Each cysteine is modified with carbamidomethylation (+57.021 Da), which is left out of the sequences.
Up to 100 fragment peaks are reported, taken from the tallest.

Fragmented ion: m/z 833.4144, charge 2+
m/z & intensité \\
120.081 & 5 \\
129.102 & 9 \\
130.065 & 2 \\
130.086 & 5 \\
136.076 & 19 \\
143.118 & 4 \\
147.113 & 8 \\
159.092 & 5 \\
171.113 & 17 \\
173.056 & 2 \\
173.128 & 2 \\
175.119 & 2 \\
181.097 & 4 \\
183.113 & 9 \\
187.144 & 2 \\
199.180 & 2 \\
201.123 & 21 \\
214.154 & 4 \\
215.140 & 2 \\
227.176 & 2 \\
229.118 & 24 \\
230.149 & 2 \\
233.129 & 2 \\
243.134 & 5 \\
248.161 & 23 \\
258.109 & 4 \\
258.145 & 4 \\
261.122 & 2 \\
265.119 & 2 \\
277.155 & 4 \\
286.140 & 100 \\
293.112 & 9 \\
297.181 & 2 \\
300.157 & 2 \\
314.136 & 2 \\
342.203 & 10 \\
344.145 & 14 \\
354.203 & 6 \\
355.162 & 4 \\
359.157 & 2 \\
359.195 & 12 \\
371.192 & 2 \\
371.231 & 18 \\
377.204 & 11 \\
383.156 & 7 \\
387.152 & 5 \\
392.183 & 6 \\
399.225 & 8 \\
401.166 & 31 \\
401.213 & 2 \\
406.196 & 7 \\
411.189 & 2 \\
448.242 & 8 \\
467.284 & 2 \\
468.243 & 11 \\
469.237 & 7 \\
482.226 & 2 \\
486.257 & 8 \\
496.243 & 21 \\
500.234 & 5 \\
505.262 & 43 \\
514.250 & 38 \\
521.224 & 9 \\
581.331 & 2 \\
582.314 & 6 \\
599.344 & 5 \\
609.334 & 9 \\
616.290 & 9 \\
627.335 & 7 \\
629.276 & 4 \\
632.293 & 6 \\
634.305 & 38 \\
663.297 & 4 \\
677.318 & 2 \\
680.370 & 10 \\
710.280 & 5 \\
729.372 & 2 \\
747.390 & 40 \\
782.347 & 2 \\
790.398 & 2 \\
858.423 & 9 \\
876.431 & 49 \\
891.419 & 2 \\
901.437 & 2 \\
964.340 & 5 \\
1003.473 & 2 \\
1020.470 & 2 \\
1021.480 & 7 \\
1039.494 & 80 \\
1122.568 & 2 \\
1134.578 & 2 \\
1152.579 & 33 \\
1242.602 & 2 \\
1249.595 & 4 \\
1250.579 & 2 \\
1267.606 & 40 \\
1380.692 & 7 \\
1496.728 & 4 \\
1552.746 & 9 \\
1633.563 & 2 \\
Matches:
1. LGDLDLYEIEGAETK - 0.99
PTMs: none
Monoisotopic mass: 1664.8145 Da
Precursor error: -0.2 ppm
Taxon: Solanum lycopersicum
Precursor neutral mass: 1664.814 Da
Order not shown by the fragments: none
Assigned peaks:
- 286.140: b3
- 1039.494: y9
- 876.431: y8
- 505.262: y5
- 747.390: y7
- 1267.606: y11
- 634.305: y6
- 514.250: b5
- 1152.579: y10
- 401.166: int GDLD
- 229.118: int DL
- 248.161: y2
- 201.123: int DL-CO
- 496.243: b5-H2O
- 136.076: Imm-Y
- 371.231: a4
- 171.113: b2
- 344.145: int DLD
- 359.195: y3-H2O
- 377.204: y3
- 342.203: int LDL
- 616.290: y6-H2O
- 1552.746: y14
- 521.224: int DLYE
- 858.423: y8-H2O
- 293.112: int YE
- 129.102: y1-H2O
- 399.225: b4
- 448.242: y4
- 486.257: a5
- 147.113: y1
- 406.196: int LYE
- 1021.480: y9-H2O
- 1380.692: y12
- 627.335: b6
- 392.183: int DLY
- 130.086: y1-NH3
- 387.152: int EGAE
- 243.134: int EI
- 599.344: a6
- 258.109: int EGA
- 258.145: a3
- 143.118: a2
- 277.155: int LY
- 1249.595: y11-H2O
- 790.398: b7
- 230.149: y2-H2O
- 215.140: int EI-CO
- 300.157: int IEG
- 1250.579: y11-NH3
- 729.372: y7-H2O
- 265.119: int YE-CO
- 1134.578: y10-H2O
- 371.192: int IEGA
- 359.157: int GAET
- 173.056: int GD
- 901.437: b8-H2O

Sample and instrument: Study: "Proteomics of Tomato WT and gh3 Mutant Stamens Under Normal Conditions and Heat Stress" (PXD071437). The biological material was derived from Solanum lycopersicum. Recorded for this sample: strain: Micro-Tom; material: stamens from 10 mm floral buds. Protease for the digest: trypsin. Acquisition was done on Q Exactive.